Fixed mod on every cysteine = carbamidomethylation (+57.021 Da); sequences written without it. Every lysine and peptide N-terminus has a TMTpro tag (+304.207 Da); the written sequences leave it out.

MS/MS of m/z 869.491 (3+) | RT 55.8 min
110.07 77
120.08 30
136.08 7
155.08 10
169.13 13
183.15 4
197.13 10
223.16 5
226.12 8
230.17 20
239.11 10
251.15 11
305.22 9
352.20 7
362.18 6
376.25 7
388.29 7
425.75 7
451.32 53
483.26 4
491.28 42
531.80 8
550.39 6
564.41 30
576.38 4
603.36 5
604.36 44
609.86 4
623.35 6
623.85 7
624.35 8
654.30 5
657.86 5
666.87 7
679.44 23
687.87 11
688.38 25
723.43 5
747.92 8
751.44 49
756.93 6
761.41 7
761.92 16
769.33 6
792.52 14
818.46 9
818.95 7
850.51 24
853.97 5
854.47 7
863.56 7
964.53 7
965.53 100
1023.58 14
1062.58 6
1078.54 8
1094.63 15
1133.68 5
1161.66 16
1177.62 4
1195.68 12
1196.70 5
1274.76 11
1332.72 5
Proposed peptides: {"ADIFVDPVLHTACALDIK": "99%"}
Molecular formula: C106[13C]14H194N24[15N]4O33S
Theoretical neutral mass: 2605.4435 Da
Matched intensity: 74%
Bonds covered: 17 of 17
From protein: Golgi apparatus protein 1 (Glg1, Q61543)
Residues: 1055-1072
Taxon: Mus musculus
Measured neutral mass: 2605.451 Da
Residues whose order the peaks leave open: none
Annotation:
| m/z | ion |
|---|---|
| 110.07 | H immonium |
| 120.08 | F immonium |
| 169.13 | internal PV-CO |
| 197.13 | internal PV |
| 223.16 | internal LH-CO |
| 239.11 | internal HT |
| 251.15 | internal LH |
| 305.22 | intact tag |
| 352.20 | internal LHT |
| 362.18 | internal FVD |
| 376.25 | b1 |
| 451.32 | y1 |
| 491.28 | b2 |
| 564.41 | y2 |
| 576.38 | a3 |
| 604.36 | b3 |
| 657.86 | y9-H2O^2 |
| 666.87 | y9^2 |
| 679.44 | y3 |
| 747.92 | b11-H2O^2 |
| 751.44 | b4 |
| 756.93 | b11^2 |
| 792.52 | y4 |
| 850.51 | b5 |
| 863.56 | y5 |
| 964.53 | b15^2 |
| 965.53 | b6 |
| 1023.58 | y6 |
| 1062.58 | b7 |
| 1094.63 | y7 |
| 1161.66 | b8 |
| 1195.68 | y8 |
| 1274.76 | b9 |
| 1332.72 | y9 |

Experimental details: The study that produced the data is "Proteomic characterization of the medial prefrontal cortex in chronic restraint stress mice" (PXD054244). The sample under study is from Mus musculus. Conditions of this sample: material: medial prefrontal cortex. The proteins underwent trypsin digestion. Measured on Orbitrap Fusion Lumos.